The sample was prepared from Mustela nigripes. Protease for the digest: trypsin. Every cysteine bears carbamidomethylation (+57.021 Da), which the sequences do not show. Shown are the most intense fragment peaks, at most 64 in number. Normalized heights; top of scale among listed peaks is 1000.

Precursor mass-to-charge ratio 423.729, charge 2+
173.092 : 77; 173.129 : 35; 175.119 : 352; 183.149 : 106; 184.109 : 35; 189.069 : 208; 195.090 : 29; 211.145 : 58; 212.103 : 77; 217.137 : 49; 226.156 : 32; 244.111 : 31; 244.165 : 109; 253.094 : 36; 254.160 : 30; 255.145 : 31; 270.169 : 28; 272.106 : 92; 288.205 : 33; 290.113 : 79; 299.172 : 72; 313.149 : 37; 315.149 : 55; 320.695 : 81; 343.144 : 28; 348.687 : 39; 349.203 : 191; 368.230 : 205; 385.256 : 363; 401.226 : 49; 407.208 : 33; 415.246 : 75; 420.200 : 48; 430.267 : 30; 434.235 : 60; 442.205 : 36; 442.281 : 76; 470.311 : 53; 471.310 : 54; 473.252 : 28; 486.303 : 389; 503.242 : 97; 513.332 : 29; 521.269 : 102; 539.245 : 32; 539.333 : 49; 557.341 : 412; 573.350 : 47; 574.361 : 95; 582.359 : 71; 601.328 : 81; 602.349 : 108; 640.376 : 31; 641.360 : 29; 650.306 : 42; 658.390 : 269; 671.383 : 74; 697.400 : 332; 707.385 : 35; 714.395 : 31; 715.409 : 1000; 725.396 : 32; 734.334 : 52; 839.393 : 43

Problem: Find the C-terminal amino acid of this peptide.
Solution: Residue: arginine (R).

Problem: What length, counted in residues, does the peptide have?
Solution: Residue count: 8.

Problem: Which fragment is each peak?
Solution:
ion	m/z
y(1) +R	175.119
y(2) +I	288.205
y(3) +P	385.256
y(4) +T	486.303
y(5) +A	557.341
y(6) +T	658.390
y(7) +G	715.409
b(2) +MG	189.069
y(3)-17	368.230
y(5)-18	539.333
y(5)-18^2	270.169
y(6)-18	640.376
y(6)-17	641.360
y(6)-18^2	320.695
y(7)-18	697.400
y(7)-18^2	349.203
b(3)-18	272.106
b(4)-18	343.144
int. TA	173.092
int. PI-28	183.149
int. PI	211.145

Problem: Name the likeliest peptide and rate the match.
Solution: MGTATPIR
ID confidence: confident

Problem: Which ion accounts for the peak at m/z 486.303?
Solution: You are looking at y(4) at m/z 486.303, which corresponds to the last 4 residues (TPIR), charge 1+.